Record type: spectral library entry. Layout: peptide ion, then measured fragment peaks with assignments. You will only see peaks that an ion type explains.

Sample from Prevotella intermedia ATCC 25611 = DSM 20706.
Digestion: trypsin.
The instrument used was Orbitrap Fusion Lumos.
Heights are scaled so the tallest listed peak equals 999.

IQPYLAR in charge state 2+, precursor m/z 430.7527
84.044  14 Imm-Q-NH3
86.096  688 Imm-L/I
112.087  18 Imm-R-NH3
136.075  48 Imm-Y
158.092  19 y1-NH3
175.118  204 y1
185.128  15 internal LA
225.123  114 b2-NH3
229.130  19 y2-NH3
233.128  105 internal PY-CO
242.149  121 b2
246.156  41 y2
261.123  112 internal PY
310.181  75 y5 2+
342.213  39 y3-NH3
359.239  95 y3
374.207  52 y6 2+
505.276  16 y4-NH3
522.303  133 y4
602.329  49 y5-NH3
619.355  999 y5
730.388  39 y6-NH3
ID confidence: high, 99%

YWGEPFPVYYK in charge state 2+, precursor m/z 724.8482
120.080  165 Imm-F
129.102  227 y1-H2O
130.086  68 y1-NH3
136.075  890 Imm-Y
147.113  144 y1
159.092  266 Imm-W
169.133  67 internal PV-CO
197.128  134 internal PV
217.133  91 internal PF-CO
227.102  61 internal EP
244.108  95 internal WG
245.128  193 internal PF
284.124  59 internal GEP
310.176  161 y2
322.155  999 a2
342.181  79 internal PFP
350.150  522 b2
360.191  273 internal PVY
373.150  119 internal WGE
407.171  242 b3
431.192  52 internal GEPF
441.250  153 internal PFPV
457.244  48 y7 2+
473.239  357 y3
523.255  76 internal PVYY
604.311  163 internal PFPVY
669.360  998 y5
767.372  72 internal PFPVYY
816.429  103 y6
913.480  932 y7
1024.509  46 y8-H2O
1042.523  41 y8
1099.543  711 y9
ID confidence: high, 99%

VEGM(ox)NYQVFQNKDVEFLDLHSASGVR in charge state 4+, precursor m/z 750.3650
110.071  485 Imm-H
120.080  679 Imm-F
136.075  825 Imm-Y
175.119  999 y1
201.123  726 a2
205.064  202 internal GM(ox)
229.118  515 b2
251.150  150 internal LH
286.139  188 b3
292.129  121 internal YQ
348.184  180 y7-H2O 2+
357.188  300 y7 2+
413.731  205 y8 2+
576.310  833 y6
601.320  147 y11 2+
713.368  389 y7
715.375  248 y13 2+
721.039  275 y19 3+
826.454  286 y8
836.934  127 y15 2+
899.415  129 b15 2+
924.454  179 y9-NH3
941.477  473 y9
1031.516  473 y18 2+
1054.551  199 y10
1081.052  155 y19 2+
1201.621  206 y11
1544.765  238 y14
ID confidence: high, 99%

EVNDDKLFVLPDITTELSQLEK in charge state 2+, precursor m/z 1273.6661
120.080  87 Imm-F
129.102  233 y1-H2O
147.112  107 y1
201.123  145 a2
211.107  93 b2-H2O
216.098  88 internal SQ
229.118  81 b2
230.077  161 internal ND
244.129  74 internal DK
261.158  79 internal LF
276.155  86 y2
325.151  119 b3-H2O
326.172  134 internal LPD
343.161  92 b3
345.104  174 internal NDD
360.228  86 internal LFV
389.240  162 y3
427.218  107 internal PDIT
440.177  132 b4-H2O
473.198  94 internal NDDK
517.298  137 y4
555.203  84 b5-H2O
573.217  157 b5
604.330  331 y5
657.308  131 internal PDITTE
701.311  94 b6
717.415  233 y6
796.383  383 b7-H2O
814.394  448 b7
846.455  90 y7
943.454  74 b8-H2O
947.503  139 y8
961.461  235 b8
1048.551  174 y9
1060.530  242 b9
1155.614  73 b10-H2O
1161.635  181 y10
1173.613  205 b10
1265.159  96 precursor-NH3 2+
1355.699  82 y12-H2O
1356.700  112 y12-NH3
1373.715  999 y12
1486.800  463 y13
1585.863  194 y14
1732.934  206 y15
ID confidence: high, 99%

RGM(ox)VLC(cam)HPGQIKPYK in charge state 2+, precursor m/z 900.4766
110.071  55 Imm-H
129.102  203 y1-H2O
147.113  150 y1
283.140  233 internal PGQ
310.176  166 y2
389.218  92 y3-H2O
396.224  177 internal PGQI
407.229  878 y3
524.318  72 internal PGQIK
535.323  177 y4
576.774  266 b10 2+
633.317  97 b11 2+
633.819  128 b11 2+ M+1
669.347  76 b6-CH4SO
697.363  188 b12 2+
733.347  96 b6
806.408  393 b7-CH4SO
827.421  59 b14 2+
868.475  999 precursor-CH4SO 2+
870.407  288 b7
930.541  144 y8
1088.547  80 b10-CH4SO
1201.633  89 b11-CH4SO
1329.720  652 b12-CH4SO
1393.715  146 b12
ID confidence: high, 99%